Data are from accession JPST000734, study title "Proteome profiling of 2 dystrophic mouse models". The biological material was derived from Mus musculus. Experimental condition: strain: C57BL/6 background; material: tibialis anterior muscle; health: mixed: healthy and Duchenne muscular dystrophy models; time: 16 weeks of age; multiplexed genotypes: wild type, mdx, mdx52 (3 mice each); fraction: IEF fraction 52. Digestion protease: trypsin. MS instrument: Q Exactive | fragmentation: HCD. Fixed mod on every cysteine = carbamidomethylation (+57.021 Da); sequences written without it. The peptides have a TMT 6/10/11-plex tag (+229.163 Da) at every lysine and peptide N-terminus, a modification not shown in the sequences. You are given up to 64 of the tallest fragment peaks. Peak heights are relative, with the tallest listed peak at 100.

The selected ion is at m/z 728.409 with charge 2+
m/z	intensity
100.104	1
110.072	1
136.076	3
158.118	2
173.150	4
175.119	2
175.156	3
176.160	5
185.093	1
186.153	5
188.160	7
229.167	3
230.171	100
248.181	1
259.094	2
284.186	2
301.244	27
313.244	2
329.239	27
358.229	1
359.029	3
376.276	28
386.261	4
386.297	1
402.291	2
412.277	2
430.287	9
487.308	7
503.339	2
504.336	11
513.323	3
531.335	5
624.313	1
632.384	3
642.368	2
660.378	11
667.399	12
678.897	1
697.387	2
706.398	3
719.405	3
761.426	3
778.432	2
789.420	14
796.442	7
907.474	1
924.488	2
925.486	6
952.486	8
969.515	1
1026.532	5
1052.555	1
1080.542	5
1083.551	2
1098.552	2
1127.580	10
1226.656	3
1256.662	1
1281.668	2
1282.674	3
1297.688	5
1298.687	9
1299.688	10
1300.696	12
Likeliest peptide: VTTEEYQK
Match probability: 0.99
Modified residues: only the fixed ones | Molecular formula: C59[13C]8H108N12[15N]2O21 | Matched intensity: 75% | Bond coverage: 7 of 7 | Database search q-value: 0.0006 | Taxon: Mus musculus | Measured neutral mass: 1454.803 Da | Order not fixed by the main ion series: none
Explained peaks:
230.171	tag ion
376.276	y1
329.239	b1
301.244	a1
789.420	b5
667.399	y3
660.378	b4
504.336	y2
1127.580	y7
430.287	b2
952.486	b6
796.442	y4
487.308	y2-NH3
925.486	y5
1026.532	y6
531.335	b3
1080.542	b7
136.076	immonium Y
632.384	a4
761.426	a5
719.405	precursor-H2O++
513.323	b3-H2O
402.291	a2
642.368	b4-H2O
924.488	a6
412.277	b2-H2O
503.339	a3
259.094	EE internal
778.432	y4-H2O
907.474	y5-H2O
1052.555	a7